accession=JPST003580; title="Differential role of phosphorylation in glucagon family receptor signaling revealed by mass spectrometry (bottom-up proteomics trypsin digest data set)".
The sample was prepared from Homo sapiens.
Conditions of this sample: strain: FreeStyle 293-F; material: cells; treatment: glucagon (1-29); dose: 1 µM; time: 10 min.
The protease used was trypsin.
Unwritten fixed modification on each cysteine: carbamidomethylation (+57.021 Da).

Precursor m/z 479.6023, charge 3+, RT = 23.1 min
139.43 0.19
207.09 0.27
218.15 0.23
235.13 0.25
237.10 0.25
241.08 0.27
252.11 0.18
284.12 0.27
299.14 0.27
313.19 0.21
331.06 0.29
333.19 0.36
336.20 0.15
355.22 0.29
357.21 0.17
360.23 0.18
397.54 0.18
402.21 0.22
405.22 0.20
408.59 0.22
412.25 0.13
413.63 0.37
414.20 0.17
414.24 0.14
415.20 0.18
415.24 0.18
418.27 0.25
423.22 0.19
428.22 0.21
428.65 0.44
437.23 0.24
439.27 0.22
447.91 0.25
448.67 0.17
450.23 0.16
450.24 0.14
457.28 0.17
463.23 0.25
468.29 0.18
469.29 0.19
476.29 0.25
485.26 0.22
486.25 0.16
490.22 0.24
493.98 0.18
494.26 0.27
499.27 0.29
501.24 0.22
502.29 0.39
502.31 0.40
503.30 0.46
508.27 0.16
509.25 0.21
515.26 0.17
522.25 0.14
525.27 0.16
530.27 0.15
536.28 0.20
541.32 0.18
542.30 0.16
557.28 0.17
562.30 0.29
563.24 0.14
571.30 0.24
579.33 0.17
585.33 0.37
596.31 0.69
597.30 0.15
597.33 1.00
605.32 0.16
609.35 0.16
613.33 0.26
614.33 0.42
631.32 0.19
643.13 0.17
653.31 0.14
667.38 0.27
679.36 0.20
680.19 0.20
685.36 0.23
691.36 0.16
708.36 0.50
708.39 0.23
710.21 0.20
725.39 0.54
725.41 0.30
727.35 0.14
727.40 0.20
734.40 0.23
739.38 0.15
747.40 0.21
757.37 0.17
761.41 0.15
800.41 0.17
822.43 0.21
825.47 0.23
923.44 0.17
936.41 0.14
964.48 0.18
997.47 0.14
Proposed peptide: unknown
Observed mass: 1435.785 Da